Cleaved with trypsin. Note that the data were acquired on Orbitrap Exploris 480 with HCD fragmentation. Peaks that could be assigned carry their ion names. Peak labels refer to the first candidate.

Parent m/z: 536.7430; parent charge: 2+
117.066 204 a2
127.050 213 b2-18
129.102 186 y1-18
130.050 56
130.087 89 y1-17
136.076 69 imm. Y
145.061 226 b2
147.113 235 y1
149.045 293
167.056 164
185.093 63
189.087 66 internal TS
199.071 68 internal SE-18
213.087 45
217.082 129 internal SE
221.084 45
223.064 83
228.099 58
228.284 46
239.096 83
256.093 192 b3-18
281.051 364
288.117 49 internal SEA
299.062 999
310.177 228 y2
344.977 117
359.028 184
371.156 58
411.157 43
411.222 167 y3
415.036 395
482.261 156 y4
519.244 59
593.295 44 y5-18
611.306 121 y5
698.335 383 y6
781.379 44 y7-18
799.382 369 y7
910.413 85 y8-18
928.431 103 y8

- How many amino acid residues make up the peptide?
  Peptide length = 10 residues.

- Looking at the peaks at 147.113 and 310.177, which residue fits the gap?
  Measured gap 163.064 versus residue mass 163.063: a match to tyrosine (Y).

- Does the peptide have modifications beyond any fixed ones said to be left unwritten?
  The answer is no.

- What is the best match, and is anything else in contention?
    GSETSEATYK - 0.99

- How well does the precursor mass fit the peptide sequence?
  Calculation gives m/z 536.7433, hence an error of -0.5 ppm.

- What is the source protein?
  3-hydroxyacyl-CoA dehydrogenase (3HCD, E9NYX5), residues 180 to 189.

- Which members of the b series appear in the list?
  b2.

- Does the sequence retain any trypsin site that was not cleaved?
  There are none.